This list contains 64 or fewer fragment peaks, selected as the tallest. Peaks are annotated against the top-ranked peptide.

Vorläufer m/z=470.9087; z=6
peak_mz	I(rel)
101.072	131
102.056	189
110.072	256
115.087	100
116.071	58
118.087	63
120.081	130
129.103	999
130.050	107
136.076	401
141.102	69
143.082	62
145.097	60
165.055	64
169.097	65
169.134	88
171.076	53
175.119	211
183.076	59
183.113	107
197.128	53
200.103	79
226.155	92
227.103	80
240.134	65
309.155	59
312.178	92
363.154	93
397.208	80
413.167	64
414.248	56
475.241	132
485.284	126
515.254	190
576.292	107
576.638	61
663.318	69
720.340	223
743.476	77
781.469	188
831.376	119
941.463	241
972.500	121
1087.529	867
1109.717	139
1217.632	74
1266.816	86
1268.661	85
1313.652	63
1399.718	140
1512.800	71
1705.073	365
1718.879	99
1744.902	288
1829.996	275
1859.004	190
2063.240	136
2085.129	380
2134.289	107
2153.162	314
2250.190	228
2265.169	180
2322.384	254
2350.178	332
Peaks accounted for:
- imm(E), 102.06
- imm(H), 110.07
- imm(Y), 136.08
- y1+, 175.12
- y2+, 312.18
- y3+, 475.24
- y4+, 576.29
- y5+, 663.32
- y6+, 720.34
- y7-H2O+, 831.38
- b7+, 972.50
- b8+, 1087.53
- b14+, 1744.90
Best hit: TRRKWEDDLKKNSSINEGSTYHR
Conf.: 90%
Formula: C119H190N40O40 | Error: +0.8 ppm | Observed mass: 2819.409 Da | Residues the ladder does not order: T1-D7, L9-S14, I15-E17

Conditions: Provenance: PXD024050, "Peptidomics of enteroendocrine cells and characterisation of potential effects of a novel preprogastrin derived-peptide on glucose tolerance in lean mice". The sample derives from Mus musculus. Prep note: protease digestion skipped. The data come from Q Exactive.